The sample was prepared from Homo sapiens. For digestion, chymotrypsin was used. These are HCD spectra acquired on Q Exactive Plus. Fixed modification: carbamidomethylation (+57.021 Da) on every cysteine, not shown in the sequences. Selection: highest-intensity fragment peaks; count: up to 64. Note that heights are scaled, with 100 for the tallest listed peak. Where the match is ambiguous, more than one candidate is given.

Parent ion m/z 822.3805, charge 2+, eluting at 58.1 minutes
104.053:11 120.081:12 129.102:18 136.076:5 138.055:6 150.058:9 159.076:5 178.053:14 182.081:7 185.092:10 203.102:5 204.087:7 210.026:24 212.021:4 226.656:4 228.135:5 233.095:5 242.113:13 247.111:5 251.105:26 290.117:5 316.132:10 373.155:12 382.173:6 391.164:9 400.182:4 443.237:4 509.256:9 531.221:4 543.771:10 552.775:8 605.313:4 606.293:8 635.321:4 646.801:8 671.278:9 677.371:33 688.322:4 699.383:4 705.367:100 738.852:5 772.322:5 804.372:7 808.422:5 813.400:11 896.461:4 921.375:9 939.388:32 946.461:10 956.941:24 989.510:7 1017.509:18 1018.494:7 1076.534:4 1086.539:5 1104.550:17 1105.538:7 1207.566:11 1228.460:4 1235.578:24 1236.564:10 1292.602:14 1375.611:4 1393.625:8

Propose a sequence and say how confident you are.
TGAGRYVPGSASMGTTM
Probability correct: 99%
Other candidates: none

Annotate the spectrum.
705.367 [b7]; 677.371 [a7]; 939.388 [y10]; 251.105 [y2]; 1235.578 [b13]; 1017.509 [b11]; 1104.550 [b12]; 1292.602 [b14]; 242.113 [int PGS]; 104.053 [imm(M)]; 543.771 [b12-18^2]; 185.092 [int TT-18]; 946.461 [b10]; 391.164 [y4-18]; 921.375 [y10-18]; 150.058 [y1]; 509.256 [b11^2]; 606.293 [b6]; 646.801 [b14^2]; 552.775 [b12^2]; 989.510 [a11]; 233.095 [y2-18]; 136.076 [imm(Y)]; 290.117 [int ASM]; 738.852 [b16-18^2]; 1086.539 [b12-18]; 203.102 [int TT]; 159.076 [b2]; 443.237 [b5]; 688.322 [b15-18^2]; 400.182 [int PGSAS]; 531.221 [int PGSASM]

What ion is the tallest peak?
The peak at m/z 705.367 is assigned to b7, which represents the first 7 residues (TGAGRYV), charge 1+.

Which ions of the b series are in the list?
b2, b5, b6, b7, b10, b11, b12, b13 and b14.